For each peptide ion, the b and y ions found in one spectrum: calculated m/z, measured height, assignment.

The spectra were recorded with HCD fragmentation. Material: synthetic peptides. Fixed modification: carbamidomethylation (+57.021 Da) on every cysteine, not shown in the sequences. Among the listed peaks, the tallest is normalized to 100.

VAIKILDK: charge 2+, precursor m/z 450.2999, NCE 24
147.1128|52.0 "y1"; 171.1128|60.1 "b2"; 262.1397|21.7 "y2"; 284.1969|7.5 "b3";
308.7050|2.1 "y5^2"; 365.2471|71.4 "y6^2"; 375.2238|15.7 "y3"; 400.7657|93.2 "y7^2";
412.2918|5.4 "b4"; 488.3079|36.2 "y4"; 525.3759|16.3 "b5"; 616.4028|60.7 "y5";
638.4600|14.1 "b6"; 729.4869|100.0 "y6"; 753.4869|54.8 "b7"; 800.5240|42.2 "y7"

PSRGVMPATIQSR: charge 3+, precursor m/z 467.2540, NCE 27
175.1190|12.7 "y1"; 249.1452|9.1 "b5^2"; 252.1505|3.7 "y4^2"; 262.1510|9.0 "y2";
302.6743|3.6 "y5^2"; 314.6654|27.0 "b6^2"; 363.1918|42.3 "b7^2"; 386.7192|55.6 "y7^2";
390.2096|43.3 "y3"; 398.7104|18.3 "b8^2"; 449.2342|10.2 "b9^2"; 452.2395|3.4 "y8^2";
497.2831|30.8 "b5"; 503.2936|34.0 "y4"; 604.3413|74.8 "y5"; 608.3350|2.4 "y11^2";
628.3235|100.0 "b6"; 651.8510|5.0 "y12^2"; 675.3784|36.5 "y6"; 772.4312|58.0 "y7";
796.4134|16.3 "b8"; 897.4611|8.3 "b9"; 1010.5452|1.2 "b10"

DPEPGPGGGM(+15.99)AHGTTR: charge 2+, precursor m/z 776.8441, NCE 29
175.1190|1.1 "y1"; 213.0870|5.6 "b2"; 276.1666|0.8 "y2"; 342.1296|8.0 "b3";
377.2143|0.7 "y3"; 423.6980|0.1 "y8^2"; 434.2358|3.6 "y4"; 439.1823|0.8 "b4";
452.2087|0.2 "y9^2"; 480.7194|0.3 "y10^2"; 496.2038|2.0 "b5"; 529.2458|10.9 "y11^2";
557.7565|5.9 "y12^2"; 571.2947|2.1 "y5"; 593.2566|0.1 "b6"; 606.2830|100.0 "y13^2";
642.3318|1.2 "y6"; 650.2780|0.4 "b7"; 670.8042|2.8 "y14^2"; 707.2995|0.2 "b8";
719.3306|15.1 "y15^2"; 764.3210|0.1 "b9"; 789.3672|0.3 "y7"; 846.3887|0.7 "y8";
903.4102|1.0 "y9"; 911.3564|0.1 "b10"; 960.4316|0.7 "y10"; 982.3935|0.1 "b11";
1057.4844|2.6 "y11"; 1114.5059|1.9 "y12"; 1119.4524|0.3 "b12"; 1176.4739|0.1 "b13";
1211.5586|6.5 "y13"; 1340.6012|0.5 "y14"

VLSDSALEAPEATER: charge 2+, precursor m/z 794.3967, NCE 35
175.1190|100.0 "y1"; 213.1598|42.8 "b2"; 304.1616|7.4 "y2"; 387.1931|5.9 "y7^2";
476.2463|29.7 "y4"; 702.3417|80.0 "y6"; 773.3788|82.4 "y7"; 902.4214|78.3 "y8";
1015.5055|54.6 "y9"; 1086.5426|34.7 "y10"; 1173.5746|35.3 "y11"; 1288.6016|10.6 "y12";
1375.6335|34.4 "y13"

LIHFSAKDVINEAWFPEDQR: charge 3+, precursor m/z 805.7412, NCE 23
175.1190|1.0 "y1"; 227.1754|1.1 "b2"; 303.1775|16.4 "y2"; 322.6536|7.4 "y5^2";
364.2343|12.0 "b3"; 396.1878|9.1 "y6^2"; 418.2045|1.3 "y3"; 489.2274|5.5 "y7^2";
506.2847|3.2 "b9^2"; 511.3027|3.9 "b4"; 524.7460|1.4 "y8^2"; 547.2471|2.4 "y4";
562.8268|6.7 "b10^2"; 598.3348|2.8 "b5"; 619.8482|6.5 "b11^2"; 644.2998|100.0 "y5";
646.2888|6.2 "y10^2"; 669.3719|2.8 "b6"; 684.3695|19.8 "b12^2"; 719.8881|61.5 "b13^2";
791.3682|68.4 "y6"; 812.9277|51.9 "b14^2"; 886.4620|40.0 "b15^2"; 912.4938|1.0 "b8";
952.9605|5.7 "y16^2"; 977.4476|50.5 "y7"; 1011.5622|4.0 "b9"; 1026.4948|9.2 "y17^2";
1048.4846|17.7 "y8"; 1057.0231|2.9 "b18^2"; 1095.0242|4.4 "y18^2"; 1124.6462|7.3 "b10";
1177.5272|6.0 "y9"; 1291.5702|5.7 "y10"; 1367.7318|1.0 "b12"; 1438.7689|4.9 "b13"

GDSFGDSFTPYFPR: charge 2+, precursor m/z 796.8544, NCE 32
173.0557|7.5 "b2"; 175.1190|6.8 "y1"; 260.0877|21.0 "b3"; 272.1717|34.4 "y2";
407.1561|9.3 "b4"; 419.2401|11.3 "y3"; 464.1776|2.0 "b5"; 579.2045|2.4 "b6";
582.3035|4.7 "y4"; 666.2366|1.7 "b7"; 679.3562|100.0 "y5"; 780.4039|43.7 "y6";
813.3050|0.7 "b8"; 914.3527|1.2 "b9"; 927.4723|31.1 "y7"; 1014.5043|49.1 "y8";
1129.5312|23.2 "y9"; 1186.5527|63.8 "y10"; 1333.6212|5.3 "y11"; 1420.6532|0.7 "y12"

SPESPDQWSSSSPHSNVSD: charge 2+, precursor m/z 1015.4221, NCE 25
185.0921|29.8 "b2"; 221.0768|3.7 "y2"; 314.1347|58.8 "b3"; 320.1452|2.3 "y3";
401.1667|85.5 "b4"; 434.1881|3.2 "y4"; 498.2195|2.2 "b5"; 521.2202|6.5 "y5";
613.2464|27.0 "b6"; 658.2791|13.1 "y6"; 741.3050|26.5 "b7"; 755.3157|83.8 "b14^2";
755.3318|83.8 "y7"; 798.8317|13.5 "b15^2"; 815.3424|59.4 "y15^2"; 842.3639|28.9 "y8";
855.8531|43.6 "b16^2"; 858.8585|52.7 "y16^2"; 905.3874|100.0 "b17^2"; 923.3798|10.9 "y17^2";
927.3843|34.3 "b8"; 929.3959|22.5 "y9"; 948.9034|37.3 "b18^2"; 971.9061|29.7 "y18^2";
1014.4163|17.6 "b9"; 1016.4279|38.9 "y10"; 1101.4484|8.5 "b10"; 1103.4600|74.3 "y11";
1188.4803|9.2 "b11"; 1275.5125|12.3 "b12"; 1289.5393|36.7 "y12"; 1417.5979|10.5 "y13";
1509.6240|5.7 "b14"; 1532.6248|6.1 "y14"; 1596.6561|2.1 "b15"; 1629.6776|46.9 "y15";
1716.7096|15.8 "y16"; 1845.7522|2.8 "y17"